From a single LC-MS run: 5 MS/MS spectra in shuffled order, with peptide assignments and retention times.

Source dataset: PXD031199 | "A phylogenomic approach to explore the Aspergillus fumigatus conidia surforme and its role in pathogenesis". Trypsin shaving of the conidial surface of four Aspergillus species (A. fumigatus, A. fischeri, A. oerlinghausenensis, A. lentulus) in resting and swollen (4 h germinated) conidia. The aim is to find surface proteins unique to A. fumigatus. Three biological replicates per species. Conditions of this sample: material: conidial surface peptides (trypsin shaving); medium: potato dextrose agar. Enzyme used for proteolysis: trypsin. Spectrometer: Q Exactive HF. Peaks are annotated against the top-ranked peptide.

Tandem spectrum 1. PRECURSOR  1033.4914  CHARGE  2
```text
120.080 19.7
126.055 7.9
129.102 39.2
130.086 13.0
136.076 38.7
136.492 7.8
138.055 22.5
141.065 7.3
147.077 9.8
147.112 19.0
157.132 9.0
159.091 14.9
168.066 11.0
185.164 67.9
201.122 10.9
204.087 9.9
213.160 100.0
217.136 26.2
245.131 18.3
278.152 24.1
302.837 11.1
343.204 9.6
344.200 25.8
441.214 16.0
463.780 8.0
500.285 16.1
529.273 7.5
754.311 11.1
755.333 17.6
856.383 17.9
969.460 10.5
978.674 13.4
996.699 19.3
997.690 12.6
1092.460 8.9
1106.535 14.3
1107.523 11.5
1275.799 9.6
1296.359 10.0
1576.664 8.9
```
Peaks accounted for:
147.112 y1
278.152 y2
441.214 y3
755.333 y6
856.383 y7
969.460 y8
1106.535 y9
213.160 b2
344.200 b3
129.102 y1-18
130.086 y1-17
185.164 a2
201.122 int. LS
217.136 int. ML-28
245.131 int. ML
136.076 Imm-Y
159.091 Imm-W
Peptide candidates:
1) LVMLSDWDHLTGQEYMK - 0.99
tR = 58.1 min

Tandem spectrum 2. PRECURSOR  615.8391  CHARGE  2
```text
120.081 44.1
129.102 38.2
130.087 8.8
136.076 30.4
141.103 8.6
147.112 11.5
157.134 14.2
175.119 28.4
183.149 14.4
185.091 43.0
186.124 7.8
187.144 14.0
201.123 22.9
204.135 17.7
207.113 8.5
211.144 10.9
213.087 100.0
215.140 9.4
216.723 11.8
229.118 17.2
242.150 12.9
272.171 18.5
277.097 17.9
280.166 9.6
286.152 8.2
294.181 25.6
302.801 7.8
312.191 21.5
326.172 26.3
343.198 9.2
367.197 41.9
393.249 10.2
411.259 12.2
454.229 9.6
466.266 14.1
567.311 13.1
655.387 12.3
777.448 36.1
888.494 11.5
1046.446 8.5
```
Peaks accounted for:
147.112 y1
204.135 y2
367.197 y3
466.266 y4
567.311 y5
777.448 y7
213.087 b2
326.172 b3
454.229 b4
129.102 y1-18
130.087 y1-17
186.124 y2-18
185.091 a2
183.149 int. PI-28
187.144 int. IT-28
201.123 int. TV
211.144 int. PI
215.140 int. IT
229.118 int. DI
242.150 int. IQ
294.181 int. PIT-18
312.191 int. PIT
411.259 int. PITV
136.076 Imm-Y
Peptide candidates:
1) PDIQPITVYGK - 0.99
tR = 45.6 min

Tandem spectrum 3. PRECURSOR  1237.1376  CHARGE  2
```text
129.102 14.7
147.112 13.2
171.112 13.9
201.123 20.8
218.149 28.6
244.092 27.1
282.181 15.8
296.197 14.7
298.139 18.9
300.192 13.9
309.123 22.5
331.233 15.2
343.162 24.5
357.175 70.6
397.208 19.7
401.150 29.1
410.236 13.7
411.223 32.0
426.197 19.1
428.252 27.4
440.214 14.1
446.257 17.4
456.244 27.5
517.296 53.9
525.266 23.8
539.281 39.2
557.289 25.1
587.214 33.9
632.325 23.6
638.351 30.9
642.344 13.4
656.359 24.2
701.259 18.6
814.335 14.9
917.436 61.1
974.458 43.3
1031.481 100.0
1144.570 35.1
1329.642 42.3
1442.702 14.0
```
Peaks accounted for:
147.112 y1
218.149 y2
331.233 y3
446.257 y4
517.296 y5
632.325 y6
917.436 y9
974.458 y10
1031.481 y11
1144.570 y12
1329.642 y14
171.112 b2
357.175 b4
456.244 b5
557.289 b6
656.359 b7
129.102 y1-18
201.123 y2-17
428.252 y4-18
539.281 b6-18
638.351 b7-18
244.092 int. GAD
282.181 int. VTV-18
300.192 int. VTV
343.162 int. GADV
401.150 int. PGMD
587.214 int. PGMDAD
Peptide candidates:
1) LGADVTVVEFLGQIGGPGMDADIAK - 0.99
tR = 63.6 min

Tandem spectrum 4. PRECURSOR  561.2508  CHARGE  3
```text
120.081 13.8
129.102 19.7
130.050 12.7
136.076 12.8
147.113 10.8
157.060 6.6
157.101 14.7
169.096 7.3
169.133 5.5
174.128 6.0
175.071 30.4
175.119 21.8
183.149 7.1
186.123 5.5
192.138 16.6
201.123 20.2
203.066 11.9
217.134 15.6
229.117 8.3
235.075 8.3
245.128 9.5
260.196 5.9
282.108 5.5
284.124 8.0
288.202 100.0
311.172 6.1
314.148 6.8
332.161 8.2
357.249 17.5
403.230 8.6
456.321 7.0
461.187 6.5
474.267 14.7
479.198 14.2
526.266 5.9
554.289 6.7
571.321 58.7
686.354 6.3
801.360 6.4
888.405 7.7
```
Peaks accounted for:
175.119 y1
288.202 y2
403.230 y3
474.267 y4
571.321 y5
888.405 y8
203.066 b2
554.289 y5-17
282.108 b3-18
175.071 a2
169.096 int. PA
201.123 int. IS
217.134 int. PF-28
229.117 int. DI
235.075 int. SM[Oxidation]
245.128 int. PF
284.124 int. DPA
314.148 int. SPF-18
332.161 int. SPF
479.198 int. PFSM[Oxidation]
120.081 Imm-F
Peptide candidates:
1) DSPFSM[Oxidation]ISDDPADIR - 0.99
tR = 50.1 min

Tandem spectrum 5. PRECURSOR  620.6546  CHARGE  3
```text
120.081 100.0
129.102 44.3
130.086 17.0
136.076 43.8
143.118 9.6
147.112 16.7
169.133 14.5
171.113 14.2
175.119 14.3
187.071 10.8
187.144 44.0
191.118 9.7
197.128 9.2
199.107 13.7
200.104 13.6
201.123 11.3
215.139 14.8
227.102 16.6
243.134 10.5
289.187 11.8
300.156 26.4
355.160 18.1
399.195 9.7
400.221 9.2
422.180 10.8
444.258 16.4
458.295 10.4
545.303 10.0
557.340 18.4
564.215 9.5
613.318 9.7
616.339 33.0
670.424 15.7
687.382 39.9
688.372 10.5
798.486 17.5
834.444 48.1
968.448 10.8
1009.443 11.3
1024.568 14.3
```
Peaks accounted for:
147.112 y1
289.187 y3
545.303 y5
616.339 y6
687.382 y7
834.444 y8
171.113 b2
300.156 b3
613.318 b6
129.102 y1-18
130.086 y1-17
201.123 y2-17
400.221 y4-17
143.118 a2
187.071 int. GE
200.104 int. AQ
215.139 int. EL-28
243.134 int. EL
399.195 int. AAQQ
120.081 Imm-F
Peptide candidates:
1) LGELEAADQVFAAQQAAK - 0.99
tR = 51.8 min